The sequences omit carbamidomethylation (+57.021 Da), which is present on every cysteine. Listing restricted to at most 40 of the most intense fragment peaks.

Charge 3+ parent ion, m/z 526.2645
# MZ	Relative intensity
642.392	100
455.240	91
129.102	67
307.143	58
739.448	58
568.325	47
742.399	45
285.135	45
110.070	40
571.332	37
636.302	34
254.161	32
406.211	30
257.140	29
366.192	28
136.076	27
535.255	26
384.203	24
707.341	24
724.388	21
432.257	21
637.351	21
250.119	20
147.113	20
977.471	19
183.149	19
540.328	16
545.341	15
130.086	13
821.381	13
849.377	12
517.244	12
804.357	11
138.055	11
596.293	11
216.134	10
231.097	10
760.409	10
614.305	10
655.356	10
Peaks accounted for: imm. H (110.070), y1-H2O (129.102), y1-NH3 (130.086), y1 (147.113), int TE (231.097), a2 (257.140), b2 (285.135), y2 (307.143), b3-H2O (366.192), b3 (384.203), y3 (406.211), b4 (455.240), y4-H2O (517.244), y4 (535.255), a5 (540.328), b5 (568.325), y5 (636.302), b6-H2O (637.351), b6 (655.356), y6 (707.341), y7-NH3 (804.357), y7 (821.381)
Likeliest peptide: HFVALSTNATEVCK, near certain
Modified residues: only the fixed ones
Precursor error: +0.1 ppm
Intensity explained: 58%
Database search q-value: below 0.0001
Protein match: Glucose-6-phosphate isomerase (G4VPH5)
Organism: Schistosoma mansoni
Measured neutral mass: 1575.772 Da
Residues the ladder does not order: H1-F2

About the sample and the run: The sample comes from Schistosoma mansoni. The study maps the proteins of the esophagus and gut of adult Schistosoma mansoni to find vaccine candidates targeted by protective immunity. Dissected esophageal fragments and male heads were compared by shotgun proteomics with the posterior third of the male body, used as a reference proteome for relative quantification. Sample conditions: material: esophageal fragment; time: adult, 45 days after mouse infection. Digested with trypsin.